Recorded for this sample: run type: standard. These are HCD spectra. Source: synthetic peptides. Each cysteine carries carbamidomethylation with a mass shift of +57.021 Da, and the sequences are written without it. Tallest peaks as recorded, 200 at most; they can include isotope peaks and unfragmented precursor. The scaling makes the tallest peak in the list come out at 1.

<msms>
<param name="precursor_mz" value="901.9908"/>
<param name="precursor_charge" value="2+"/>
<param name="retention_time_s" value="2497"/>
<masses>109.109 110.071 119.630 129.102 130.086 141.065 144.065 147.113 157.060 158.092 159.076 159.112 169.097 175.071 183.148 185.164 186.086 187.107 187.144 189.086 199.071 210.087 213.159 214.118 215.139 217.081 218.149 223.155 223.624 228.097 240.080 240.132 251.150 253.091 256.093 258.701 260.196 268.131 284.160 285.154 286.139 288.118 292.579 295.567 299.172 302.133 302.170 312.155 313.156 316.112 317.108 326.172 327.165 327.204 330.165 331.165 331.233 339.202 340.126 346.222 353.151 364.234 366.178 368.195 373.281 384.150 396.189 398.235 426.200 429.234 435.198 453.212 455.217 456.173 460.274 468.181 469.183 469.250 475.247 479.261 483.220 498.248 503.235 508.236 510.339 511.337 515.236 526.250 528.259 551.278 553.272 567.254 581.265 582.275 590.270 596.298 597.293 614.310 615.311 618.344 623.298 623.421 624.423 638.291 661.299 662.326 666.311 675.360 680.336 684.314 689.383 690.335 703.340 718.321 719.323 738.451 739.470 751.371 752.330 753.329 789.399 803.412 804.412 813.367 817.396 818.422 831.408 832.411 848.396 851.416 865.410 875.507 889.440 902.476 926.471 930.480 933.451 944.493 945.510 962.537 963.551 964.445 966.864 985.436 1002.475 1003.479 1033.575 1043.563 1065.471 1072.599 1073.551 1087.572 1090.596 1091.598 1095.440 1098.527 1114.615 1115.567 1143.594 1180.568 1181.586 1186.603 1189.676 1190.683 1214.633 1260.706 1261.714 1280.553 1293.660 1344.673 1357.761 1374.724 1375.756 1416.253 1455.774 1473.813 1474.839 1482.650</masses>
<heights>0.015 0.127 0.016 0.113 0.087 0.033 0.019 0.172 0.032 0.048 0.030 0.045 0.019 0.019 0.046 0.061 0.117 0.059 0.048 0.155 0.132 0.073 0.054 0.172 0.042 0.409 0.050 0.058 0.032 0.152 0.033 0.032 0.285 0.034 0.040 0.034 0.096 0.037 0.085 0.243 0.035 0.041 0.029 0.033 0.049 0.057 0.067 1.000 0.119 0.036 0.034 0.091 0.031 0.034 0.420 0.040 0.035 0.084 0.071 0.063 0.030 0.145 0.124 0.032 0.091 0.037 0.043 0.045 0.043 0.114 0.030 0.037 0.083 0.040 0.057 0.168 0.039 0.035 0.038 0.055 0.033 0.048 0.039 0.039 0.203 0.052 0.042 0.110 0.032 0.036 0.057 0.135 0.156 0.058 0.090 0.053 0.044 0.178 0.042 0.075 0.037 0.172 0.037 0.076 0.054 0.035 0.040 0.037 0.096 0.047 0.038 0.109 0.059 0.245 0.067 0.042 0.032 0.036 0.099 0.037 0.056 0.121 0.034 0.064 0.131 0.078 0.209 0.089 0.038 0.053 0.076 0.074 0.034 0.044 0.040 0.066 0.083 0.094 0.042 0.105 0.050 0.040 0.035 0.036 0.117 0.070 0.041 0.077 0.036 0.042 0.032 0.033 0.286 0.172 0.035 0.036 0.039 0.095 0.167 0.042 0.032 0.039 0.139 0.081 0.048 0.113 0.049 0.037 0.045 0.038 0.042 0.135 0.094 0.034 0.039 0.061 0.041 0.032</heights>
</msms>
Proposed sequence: DTIVNAVGASHDIHLLK, 99%
Theoretical neutral mass: 1801.9686 Da | Intensity explained: 51% | Bonds covered: 15 of 16 | Residues whose order the peaks leave open: D1-T2
Explained peaks: 147.113 [y1] | 260.196 [y2] | 373.281 [y3] | 510.339 [y4] | 623.421 [y5] | 738.451 [y6] | 875.507 [y7] | 962.537 [y8] | 1033.575 [y9] | 1090.596 [y10] | 1189.676 [y11] | 1260.706 [y12] | 1473.813 [y14] | 217.081 [b2] | 330.165 [b3] | 429.234 [b4] | 614.310 [b6] | 1180.568 [b12] | 129.102 [y1-H2O] | 130.086 [y1-NH3] | 945.510 [y8-NH3] | 1072.599 [y10-H2O] | 199.071 [b2-H2O] | 312.155 [b3-H2O] | 526.250 [b5-NH3] | 596.298 [b6-H2O] | 597.293 [b6-NH3] | 582.275 [b12-NH3 2+] | 189.086 [a2] | 302.170 [a3] | 141.065 [internal AS-H2O] | 158.092 [internal NA-CO] | 159.076 [internal AS] | 185.164 [internal IV-CO] | 186.086 [internal NA] | 187.144 [internal TI-CO] | 213.159 [internal IV] | 214.118 [internal VN] | 215.139 [internal TI] | 223.155 [internal IH-CO] | 251.150 [internal IH] | 253.091 [internal HD] | 285.154 [internal VNA] | 299.172 [internal AVGA] | 327.204 [internal IVN] | 340.126 [internal SHD] | 364.234 [internal IHL] | 366.178 [internal HDI] | 479.261 [internal DIHL] | 503.235 [internal HDIH] | 110.071 [immonium H] | 313.156 [b3-H2O isotope] | 331.165 [b3 isotope] | 511.337 [y4 isotope] | 615.311 [b6 isotope] | 624.423 [y5 isotope] | 1091.598 [y10 isotope] | 1190.683 [y11 isotope] | 1261.714 [y12 isotope]